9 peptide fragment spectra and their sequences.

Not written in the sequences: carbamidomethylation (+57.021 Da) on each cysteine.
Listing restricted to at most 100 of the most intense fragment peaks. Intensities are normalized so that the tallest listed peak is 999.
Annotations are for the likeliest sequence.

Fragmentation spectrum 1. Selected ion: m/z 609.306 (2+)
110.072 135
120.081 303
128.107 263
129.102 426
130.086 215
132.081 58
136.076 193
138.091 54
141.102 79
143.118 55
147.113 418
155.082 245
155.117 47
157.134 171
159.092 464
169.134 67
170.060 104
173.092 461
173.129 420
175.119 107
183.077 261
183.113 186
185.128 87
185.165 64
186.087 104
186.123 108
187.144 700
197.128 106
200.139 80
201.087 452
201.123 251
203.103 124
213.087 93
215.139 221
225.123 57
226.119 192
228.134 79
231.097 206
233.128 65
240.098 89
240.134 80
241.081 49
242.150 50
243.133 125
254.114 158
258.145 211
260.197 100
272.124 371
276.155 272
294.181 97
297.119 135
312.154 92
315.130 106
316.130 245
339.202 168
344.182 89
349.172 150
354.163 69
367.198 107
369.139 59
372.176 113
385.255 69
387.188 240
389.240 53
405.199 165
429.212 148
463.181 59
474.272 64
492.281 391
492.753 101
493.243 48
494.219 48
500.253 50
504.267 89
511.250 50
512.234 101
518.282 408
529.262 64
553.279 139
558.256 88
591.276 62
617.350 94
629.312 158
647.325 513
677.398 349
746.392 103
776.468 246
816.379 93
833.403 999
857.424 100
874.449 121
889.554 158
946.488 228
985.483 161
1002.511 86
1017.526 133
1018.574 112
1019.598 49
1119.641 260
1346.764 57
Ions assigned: y6 833.403 | y5 647.325 | W immonium 159.092 | a2 173.092 | b2 201.087 | y1-H2O 129.102 | y1 147.113 | y4 518.282 | b3 272.124 | y2 276.155 | b2-H2O 183.077 | y3-H2O 387.188 | y7 946.488 | y1-NH3 130.086 | y2-H2O 258.145 | y3 405.199 | y5-H2O 629.312 | b3-H2O 254.114 | int(LWE) 429.212 | b5-H2O 553.279 | y8 1017.526 | int(ELE) 372.176 | b4-H2O 367.198 | y6-NH3 816.379 | int(WELE) 558.256 | int(ELE-H2O) 354.163 | int(ALWE) 500.253
Ranking:
* EAALWELEEK	almost certain
Formula: C55H84N12O19
Neutral mass: 1216.597 Da

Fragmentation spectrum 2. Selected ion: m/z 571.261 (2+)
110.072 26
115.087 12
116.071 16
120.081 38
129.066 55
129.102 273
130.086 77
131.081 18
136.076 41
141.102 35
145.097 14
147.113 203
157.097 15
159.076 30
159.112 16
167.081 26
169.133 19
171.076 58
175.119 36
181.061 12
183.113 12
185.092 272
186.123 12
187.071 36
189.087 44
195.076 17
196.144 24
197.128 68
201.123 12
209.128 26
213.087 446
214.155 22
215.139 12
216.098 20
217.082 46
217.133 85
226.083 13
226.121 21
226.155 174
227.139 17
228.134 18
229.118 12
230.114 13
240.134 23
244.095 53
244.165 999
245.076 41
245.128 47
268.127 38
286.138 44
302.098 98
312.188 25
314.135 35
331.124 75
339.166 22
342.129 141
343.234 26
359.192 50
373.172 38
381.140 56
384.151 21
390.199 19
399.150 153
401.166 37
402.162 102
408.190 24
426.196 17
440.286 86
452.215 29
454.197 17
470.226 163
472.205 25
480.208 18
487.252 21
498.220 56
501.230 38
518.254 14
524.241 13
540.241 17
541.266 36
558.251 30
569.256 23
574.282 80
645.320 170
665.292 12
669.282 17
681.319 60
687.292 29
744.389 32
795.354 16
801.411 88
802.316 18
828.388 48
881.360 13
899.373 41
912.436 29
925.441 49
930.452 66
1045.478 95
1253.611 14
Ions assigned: y1-H2O 129.102 | y1 147.113 | y1-NH3 130.086 | y5 681.319 | y7 925.441 | y6 828.388 | b2 217.082 | a3 286.138 | a2 189.087 | Y immonium 136.076 | y3-NH3 373.172 | F immonium 120.081 | y4-NH3 501.230 | b3 314.135 | y3 390.199 | y4 518.254 | b7 881.360
Ranking:
* TDPFYQENK	highly likely
Formula: C51H72N12O18
Neutral mass: 1140.507 Da

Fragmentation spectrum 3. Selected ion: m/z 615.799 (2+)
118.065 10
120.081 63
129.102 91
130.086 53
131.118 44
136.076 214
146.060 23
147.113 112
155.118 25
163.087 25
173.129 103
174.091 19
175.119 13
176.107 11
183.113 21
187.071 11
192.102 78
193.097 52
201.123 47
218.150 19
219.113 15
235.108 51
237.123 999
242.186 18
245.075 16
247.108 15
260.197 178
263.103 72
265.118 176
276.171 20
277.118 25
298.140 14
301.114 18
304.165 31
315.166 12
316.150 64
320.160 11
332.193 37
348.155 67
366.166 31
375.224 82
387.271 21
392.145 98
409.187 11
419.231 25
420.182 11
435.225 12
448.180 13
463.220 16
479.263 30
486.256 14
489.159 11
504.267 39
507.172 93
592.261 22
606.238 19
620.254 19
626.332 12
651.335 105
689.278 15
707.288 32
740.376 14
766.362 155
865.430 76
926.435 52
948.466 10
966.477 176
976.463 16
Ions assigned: a2 237.123 | Y immonium 136.076 | y2 260.197 | b2 265.118 | y8 966.477 | y6 766.362 | y1 147.113 | y5 651.335 | int(TV-CO) 173.129 | int(DFE) 392.145 | int(DFED) 507.172 | y1-H2O 129.102 | y3 375.224 | y7 865.430 | int(DF) 263.103 | b3-H2O 348.155 | int(TVD) 316.150 | F immonium 120.081 | y1-NH3 130.086 | int(DF-CO) 235.108 | int(TV) 201.123 | y4 504.267 | b3 366.166 | int(FE) 277.118 | int(TV-H2O) 183.113 | y2-H2O 242.186 | int(TVDF) 463.220 | int(ED) 245.075 | b2-H2O 247.108 | y4-H2O 486.256 | int(TVD-H2O) 298.140 | y8-H2O 948.466
Ranking:
* TYTVDFEDLK	almost certain
Formula: C56H83N11O20
Neutral mass: 1229.583 Da

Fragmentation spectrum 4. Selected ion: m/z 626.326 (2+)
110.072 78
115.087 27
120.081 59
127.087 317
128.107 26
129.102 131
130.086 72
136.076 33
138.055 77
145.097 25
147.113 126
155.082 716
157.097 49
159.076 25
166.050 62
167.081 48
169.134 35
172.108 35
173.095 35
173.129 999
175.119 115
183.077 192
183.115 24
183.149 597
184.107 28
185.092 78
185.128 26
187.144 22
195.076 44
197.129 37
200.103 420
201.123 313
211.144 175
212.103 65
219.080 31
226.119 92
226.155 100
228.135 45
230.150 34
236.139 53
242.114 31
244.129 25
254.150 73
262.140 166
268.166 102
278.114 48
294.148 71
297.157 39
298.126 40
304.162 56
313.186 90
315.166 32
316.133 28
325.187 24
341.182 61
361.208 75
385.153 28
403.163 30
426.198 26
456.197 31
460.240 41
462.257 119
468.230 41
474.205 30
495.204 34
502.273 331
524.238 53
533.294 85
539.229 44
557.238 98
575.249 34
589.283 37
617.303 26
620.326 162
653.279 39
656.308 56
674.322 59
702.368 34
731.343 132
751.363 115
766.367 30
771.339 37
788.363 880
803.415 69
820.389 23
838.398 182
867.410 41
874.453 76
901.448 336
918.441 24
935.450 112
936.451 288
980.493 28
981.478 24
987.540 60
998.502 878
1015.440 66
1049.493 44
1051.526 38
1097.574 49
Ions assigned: y10 788.363 | y12 998.502 | b2 155.082 | y11 901.448 | y6 502.273 | a2 127.087 | y9 731.343 | y1 175.119 | int(PLG) 268.166 | a3 226.155 | b3 254.150 | y8 674.322 | y8-H2O 656.308 | b3-H2O 236.139 | y13 1097.574 | int(LGG) 228.135 | y10-NH3 771.339 | y12-H2O 980.493 | y7 617.303 | y12-NH3 981.478 | int(PLGG) 325.187
Ranking:
* GPVPLGGGDGGGGVR	almost certain
Formula: C52H86N18O18
Neutral mass: 1250.637 Da

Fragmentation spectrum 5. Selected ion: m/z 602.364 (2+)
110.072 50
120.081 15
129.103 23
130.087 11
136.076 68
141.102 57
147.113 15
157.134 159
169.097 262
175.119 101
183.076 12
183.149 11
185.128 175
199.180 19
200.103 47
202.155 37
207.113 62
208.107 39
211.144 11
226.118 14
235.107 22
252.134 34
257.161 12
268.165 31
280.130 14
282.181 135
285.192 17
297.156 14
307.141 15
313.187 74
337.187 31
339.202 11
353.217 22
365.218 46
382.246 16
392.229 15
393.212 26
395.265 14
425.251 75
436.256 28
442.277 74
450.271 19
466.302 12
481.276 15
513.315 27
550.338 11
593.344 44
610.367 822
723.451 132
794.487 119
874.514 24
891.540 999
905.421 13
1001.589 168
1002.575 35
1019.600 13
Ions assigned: y9 891.540 | y6 610.367 | int(PA) 169.097 | b2 185.128 | a2 157.134 | int(PAL) 282.181 | y7 723.451 | y8 794.487 | y1 175.119 | y4-NH3 425.251 | b3 313.187 | y4 442.277 | int(PA-CO) 141.102 | int(AQ) 200.103 | y6-NH3 593.344 | y10-NH3 1002.575 | int(PAPA) 337.187 | int(PAV) 268.165 | int(PAPAV) 436.256 | y5 513.315 | b4-NH3 393.212 | y9-NH3 874.514 | int(ALPA) 353.217 | int(PALPA) 450.271 | a3 285.192 | b5 481.276 | b4-H2O 392.229 | int(QP) 226.118 | int(AQP) 297.156 | y10 1019.600 | y2-NH3 257.161 | int(LP-CO) 183.149 | int(APAV) 339.202 | int(LP) 211.144
Ranking:
* LAQPALPAPAVR	almost certain
Formula: C55H94N16O14
Neutral mass: 1202.713 Da

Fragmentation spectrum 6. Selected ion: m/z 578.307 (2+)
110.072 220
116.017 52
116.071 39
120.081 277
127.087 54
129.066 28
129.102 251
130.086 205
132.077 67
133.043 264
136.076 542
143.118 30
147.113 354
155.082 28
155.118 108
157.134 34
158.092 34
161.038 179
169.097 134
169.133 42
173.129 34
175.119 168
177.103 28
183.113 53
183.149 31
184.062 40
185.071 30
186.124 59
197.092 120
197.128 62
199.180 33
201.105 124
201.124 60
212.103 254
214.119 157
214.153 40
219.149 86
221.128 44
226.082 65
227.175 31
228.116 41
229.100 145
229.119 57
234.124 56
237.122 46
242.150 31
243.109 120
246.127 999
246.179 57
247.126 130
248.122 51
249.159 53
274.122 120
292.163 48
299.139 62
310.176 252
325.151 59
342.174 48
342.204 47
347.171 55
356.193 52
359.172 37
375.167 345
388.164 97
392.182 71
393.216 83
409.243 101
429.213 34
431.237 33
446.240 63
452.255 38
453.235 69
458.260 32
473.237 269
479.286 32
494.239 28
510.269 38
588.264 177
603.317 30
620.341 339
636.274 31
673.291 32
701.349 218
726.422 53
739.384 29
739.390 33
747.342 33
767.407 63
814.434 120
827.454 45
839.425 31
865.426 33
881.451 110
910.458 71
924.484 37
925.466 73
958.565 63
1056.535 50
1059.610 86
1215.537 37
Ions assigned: Y immonium 136.076 | y1 147.113 | y3 473.237 | y2 310.176 | y1-H2O 129.102 | y5 701.349 | y1-NH3 130.086 | y4 588.264 | b2 214.119 | y6 814.434 | b2-NH3 197.092 | y7-NH3 925.466 | int(LDY) 392.182 | b3-NH3 325.151 | a2 186.124 | int(NQL) 356.193 | y8 1056.535 | b3 342.174 | y2-H2O 292.163 | int(LLD) 342.204 | y7-H2O 924.484
Ranking:
* VNQLLDYYK	highly likely
* VNQLIDYYK	less likely
Formula: C54H82N12O16
Neutral mass: 1154.599 Da

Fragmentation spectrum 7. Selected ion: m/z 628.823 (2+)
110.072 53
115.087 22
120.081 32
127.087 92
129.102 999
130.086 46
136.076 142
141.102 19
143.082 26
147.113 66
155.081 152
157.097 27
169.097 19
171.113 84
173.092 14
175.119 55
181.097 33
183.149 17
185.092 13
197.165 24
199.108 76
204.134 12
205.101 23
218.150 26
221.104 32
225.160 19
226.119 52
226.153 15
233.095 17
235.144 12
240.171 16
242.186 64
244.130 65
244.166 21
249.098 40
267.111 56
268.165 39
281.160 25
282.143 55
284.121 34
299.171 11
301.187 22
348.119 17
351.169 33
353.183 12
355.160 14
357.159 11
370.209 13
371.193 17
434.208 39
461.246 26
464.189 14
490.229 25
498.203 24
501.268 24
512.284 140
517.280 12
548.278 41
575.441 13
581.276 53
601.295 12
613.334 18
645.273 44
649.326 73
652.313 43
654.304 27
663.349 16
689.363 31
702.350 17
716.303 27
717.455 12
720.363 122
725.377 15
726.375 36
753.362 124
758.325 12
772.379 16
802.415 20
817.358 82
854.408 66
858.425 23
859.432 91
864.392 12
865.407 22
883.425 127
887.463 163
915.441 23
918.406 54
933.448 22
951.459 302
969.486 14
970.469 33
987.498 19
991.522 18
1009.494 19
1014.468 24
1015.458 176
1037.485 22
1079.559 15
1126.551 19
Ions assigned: y1-H2O 129.102 | y9-CH4SO 951.459 | y9 1015.458 | y7-CH4SO 753.362 | y7 817.358 | y1 147.113 | y8-CH4SO 854.408 | b2 242.186 | y8 918.406 | y5-CH4SO 581.276 | y1-NH3 130.086 | y5 645.273 | y6-CH4SO 652.313 | y4-CH4SO 434.208 | y3 351.169 | F immonium 120.081 | y6 716.303 | y4 498.203 | b2-NH3 225.160 | y10-CH4SO 1079.559 | y2 204.134
Ranking:
* LKPTTAFM(+15.99)M(+15.99)GK	highly likely
Formula: C55H93N13O16S2
Neutral mass: 1255.631 Da

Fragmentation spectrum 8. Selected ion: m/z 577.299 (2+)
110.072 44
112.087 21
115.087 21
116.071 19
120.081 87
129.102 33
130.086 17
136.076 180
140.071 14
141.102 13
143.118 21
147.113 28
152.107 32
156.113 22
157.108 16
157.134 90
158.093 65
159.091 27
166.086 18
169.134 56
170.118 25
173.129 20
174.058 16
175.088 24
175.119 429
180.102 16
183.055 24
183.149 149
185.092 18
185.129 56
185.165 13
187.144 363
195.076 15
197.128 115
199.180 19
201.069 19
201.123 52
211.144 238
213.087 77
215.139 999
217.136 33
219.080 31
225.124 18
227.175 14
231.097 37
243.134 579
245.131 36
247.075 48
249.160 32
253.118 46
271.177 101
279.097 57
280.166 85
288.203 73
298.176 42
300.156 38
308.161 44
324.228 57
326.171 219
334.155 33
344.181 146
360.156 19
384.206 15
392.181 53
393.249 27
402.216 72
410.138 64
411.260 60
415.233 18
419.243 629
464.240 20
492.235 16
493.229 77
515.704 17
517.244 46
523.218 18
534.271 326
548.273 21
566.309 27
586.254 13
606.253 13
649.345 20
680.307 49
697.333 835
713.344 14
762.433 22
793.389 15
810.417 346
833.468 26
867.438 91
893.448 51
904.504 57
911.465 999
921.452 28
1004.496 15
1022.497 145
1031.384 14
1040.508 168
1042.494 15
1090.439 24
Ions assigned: a2 215.139 | y7 911.465 | y5 697.333 | y3 419.243 | b2 243.134 | y1 175.119 | y6 810.417 | y4 534.271 | b3-H2O 326.171 | Y immonium 136.076 | y8 1040.508 | b3 344.181 | y8-H2O 1022.497 | y2-NH3 271.177 | int(TLYD) 493.229 | int(ET-H2O) 213.087 | y2 288.203 | y3-NH3 402.216 | y1-NH3 158.093 | int(YDM) 410.138 | int(YD) 279.097 | int(LYD) 392.181 | y7-H2O 893.448 | y5-NH3 680.307 | int(DM) 247.075 | y4-NH3 517.244 | int(ET) 231.097 | int(ML) 245.131 | int(ML-CO) 217.136 | int(DM-CO) 219.080 | R-NH3 immonium 112.087 | int(DML) 360.156 | b2-H2O 225.124 | int(LYDM) 523.218 | y1-H2O 157.108 | y6-NH3 793.389
Ranking:
* LETLYDMLR	almost certain
Formula: C51H84N12O16S
Neutral mass: 1152.583 Da

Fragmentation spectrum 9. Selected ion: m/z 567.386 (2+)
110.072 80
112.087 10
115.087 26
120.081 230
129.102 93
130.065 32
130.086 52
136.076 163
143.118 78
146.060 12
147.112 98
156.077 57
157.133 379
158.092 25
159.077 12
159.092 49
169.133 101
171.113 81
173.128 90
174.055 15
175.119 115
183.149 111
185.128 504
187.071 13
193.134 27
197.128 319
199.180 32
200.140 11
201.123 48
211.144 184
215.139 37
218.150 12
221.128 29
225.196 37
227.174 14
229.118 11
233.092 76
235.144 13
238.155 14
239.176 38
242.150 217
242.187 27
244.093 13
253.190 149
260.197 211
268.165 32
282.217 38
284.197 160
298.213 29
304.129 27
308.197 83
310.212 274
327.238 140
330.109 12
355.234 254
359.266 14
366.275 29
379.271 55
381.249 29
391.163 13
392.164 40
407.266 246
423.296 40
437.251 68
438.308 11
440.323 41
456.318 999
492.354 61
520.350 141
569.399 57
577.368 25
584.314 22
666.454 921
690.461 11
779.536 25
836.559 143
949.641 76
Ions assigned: y4 456.318 | y6 666.454 | b2 185.128 | a2 157.133 | int(PV) 197.128 | int(LPV) 310.212 | b4 355.234 | int(PLPV) 407.266 | int(ALG) 242.150 | y2 260.197 | int(IP) 211.144 | int(LGI) 284.197 | y8 836.559 | int(PLPVI) 520.350 | a4 327.238 | int(IP-CO) 183.149 | int(PV-CO) 169.133 | y1 147.112 | y1-H2O 129.102 | int(PLP) 308.197 | int(LG) 171.113 | int(LG-CO) 143.118 | y9 949.641 | y5 569.399 | y1-NH3 130.086 | int(LPVI) 423.296 | int(GIP) 268.165 | int(LGIP) 381.249 | b3 298.213 | y2-H2O 242.187 | y7 779.536 | y3 359.266 | y4-H2O 438.308
Ranking:
* LALGIPLPVIK	almost certain
Formula: C56H100N12O12
Neutral mass: 1132.757 Da

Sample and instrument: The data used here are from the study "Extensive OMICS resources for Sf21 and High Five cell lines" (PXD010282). Species in the dataset: Spodoptera frugiperda and Trichoplusia ni. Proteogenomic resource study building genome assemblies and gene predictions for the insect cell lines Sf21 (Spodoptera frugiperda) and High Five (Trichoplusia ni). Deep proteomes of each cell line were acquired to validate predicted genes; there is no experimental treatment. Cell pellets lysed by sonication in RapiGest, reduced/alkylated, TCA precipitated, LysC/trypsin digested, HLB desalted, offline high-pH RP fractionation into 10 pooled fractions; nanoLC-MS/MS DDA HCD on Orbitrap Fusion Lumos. The enzyme used for digestion was trypsin. Charge deconvolution was applied to those fragments whose charge was readable.